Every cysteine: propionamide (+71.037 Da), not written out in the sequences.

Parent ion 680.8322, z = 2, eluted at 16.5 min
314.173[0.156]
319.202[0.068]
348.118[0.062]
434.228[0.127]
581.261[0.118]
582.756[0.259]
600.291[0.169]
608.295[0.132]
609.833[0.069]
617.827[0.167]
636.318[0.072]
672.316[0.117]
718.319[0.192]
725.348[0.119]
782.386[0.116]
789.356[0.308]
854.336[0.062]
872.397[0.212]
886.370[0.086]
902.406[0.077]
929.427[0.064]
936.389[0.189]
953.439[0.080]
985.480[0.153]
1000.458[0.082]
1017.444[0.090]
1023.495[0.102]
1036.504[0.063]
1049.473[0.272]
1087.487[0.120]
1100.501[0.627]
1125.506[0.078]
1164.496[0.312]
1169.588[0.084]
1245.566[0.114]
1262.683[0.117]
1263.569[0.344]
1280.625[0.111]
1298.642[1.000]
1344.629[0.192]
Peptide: LPCRDDDGVTAK (60%)
Neutral mass: 1359.650 Da
Marked peaks:
672.316,p-NH3++
886.370,b7
1125.506,b10-H2O
319.202,y3

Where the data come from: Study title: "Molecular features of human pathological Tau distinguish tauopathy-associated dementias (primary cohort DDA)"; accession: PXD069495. The sample under study is from Homo sapiens. Sample details: material: cerebral cortex; clinical group: chronic traumatic encephalopathy; extract: sarkosyl-insoluble fraction. Proteins were cut into peptides with trypsin. MS instrument: timsTOF Pro.